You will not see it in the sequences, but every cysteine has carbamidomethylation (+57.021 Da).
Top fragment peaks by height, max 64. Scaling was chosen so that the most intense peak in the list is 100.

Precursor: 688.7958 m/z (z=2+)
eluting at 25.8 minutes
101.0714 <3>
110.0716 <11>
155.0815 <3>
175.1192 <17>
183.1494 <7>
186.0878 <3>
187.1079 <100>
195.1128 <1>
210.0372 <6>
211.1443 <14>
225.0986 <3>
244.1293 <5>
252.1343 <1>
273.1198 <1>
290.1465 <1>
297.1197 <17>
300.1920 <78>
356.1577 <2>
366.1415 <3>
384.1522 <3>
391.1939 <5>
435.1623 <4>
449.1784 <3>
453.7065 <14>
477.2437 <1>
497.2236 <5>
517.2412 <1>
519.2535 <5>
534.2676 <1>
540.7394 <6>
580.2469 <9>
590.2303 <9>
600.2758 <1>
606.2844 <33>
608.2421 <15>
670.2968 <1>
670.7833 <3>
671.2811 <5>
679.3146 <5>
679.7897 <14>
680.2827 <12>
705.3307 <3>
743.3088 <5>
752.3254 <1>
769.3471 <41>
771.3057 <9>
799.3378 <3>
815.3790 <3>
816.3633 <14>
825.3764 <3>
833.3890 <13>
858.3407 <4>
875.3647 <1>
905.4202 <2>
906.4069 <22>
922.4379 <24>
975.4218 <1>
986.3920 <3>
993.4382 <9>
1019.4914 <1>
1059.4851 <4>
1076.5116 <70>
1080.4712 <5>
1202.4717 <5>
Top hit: [Gln->pyro-Glu]-QGQSSHYSQTDR
Certainty: confident, 99%
Other candidates: nothing close
Mods: cyclisation to pyroglutamate on the N-terminus | From protein: Repetin (RPTN, Q6XPR3) | Organism: Homo sapiens | Order not shown by the fragments: Q1-Q3
Identified fragments: imm(Q) 101.0714; imm(H) 110.0716; y1 175.1192; y2-NH3 273.1198; y2 290.1465; b3 297.1197; a4 356.1577; b4-H2O 366.1415; b4 384.1522; y3 391.1939; y7++ 453.7065; y8++ 497.2236; y4 519.2535; y9++ 540.7394; a6 580.2469; b6-H2O 590.2303; y5 606.2844; b6 608.2421; precursor-H2O++ 679.7897; precursor-NH3++ 680.2827; a7 743.3088; y6-NH3 752.3254; y6 769.3471; b7 771.3057; b8 858.3407; y7 906.4069; y8-H2O 975.4218; b9 986.3920; y8 993.4382; y9 1080.4712; b11 1202.4717

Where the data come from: The biological source of the sample is Homo sapiens. Conditions of this sample: material: stimulated saliva; extract: LysC and trypsin digest; method: nano-LC C18 reversed phase, Q Exactive HF, top12 DDA HCD. Proteolytic enzyme: trypsin. Fragmentation mode: HCD.